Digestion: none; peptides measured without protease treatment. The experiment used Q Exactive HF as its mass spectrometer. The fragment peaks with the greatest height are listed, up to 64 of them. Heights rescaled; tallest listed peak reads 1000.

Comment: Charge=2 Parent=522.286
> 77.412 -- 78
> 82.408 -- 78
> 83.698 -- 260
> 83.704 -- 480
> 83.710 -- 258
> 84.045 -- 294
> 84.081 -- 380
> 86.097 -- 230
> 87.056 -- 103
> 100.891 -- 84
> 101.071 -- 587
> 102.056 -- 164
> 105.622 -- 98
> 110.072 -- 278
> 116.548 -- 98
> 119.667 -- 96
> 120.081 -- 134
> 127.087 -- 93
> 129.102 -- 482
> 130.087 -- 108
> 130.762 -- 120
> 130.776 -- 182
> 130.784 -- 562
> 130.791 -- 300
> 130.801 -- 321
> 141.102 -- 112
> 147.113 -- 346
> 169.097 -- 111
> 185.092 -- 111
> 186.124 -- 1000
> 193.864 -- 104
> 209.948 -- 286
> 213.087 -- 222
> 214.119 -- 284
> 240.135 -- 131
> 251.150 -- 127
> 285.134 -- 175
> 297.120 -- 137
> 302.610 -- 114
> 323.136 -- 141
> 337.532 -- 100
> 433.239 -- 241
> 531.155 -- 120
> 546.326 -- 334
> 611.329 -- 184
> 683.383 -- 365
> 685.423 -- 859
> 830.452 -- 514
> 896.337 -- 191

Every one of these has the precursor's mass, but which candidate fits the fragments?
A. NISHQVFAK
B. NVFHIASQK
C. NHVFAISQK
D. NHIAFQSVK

(B)
Match counts for b and y ions: 1 for A, 7 for B, 2 for C and 1 for D.

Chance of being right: 0.99
Peak annotations:
186.12 a2
101.07 Q immonium
830.45 y7
129.10 y1-H2O
84.08 K-NH3 immonium
683.38 y6
147.11 y1
546.33 y5
84.05 Q-NH3 immonium
214.12 b2
110.07 H immonium
433.24 y4
86.10 L/I immonium
611.33 b5
120.08 F immonium
130.09 y1-NH3
87.06 a1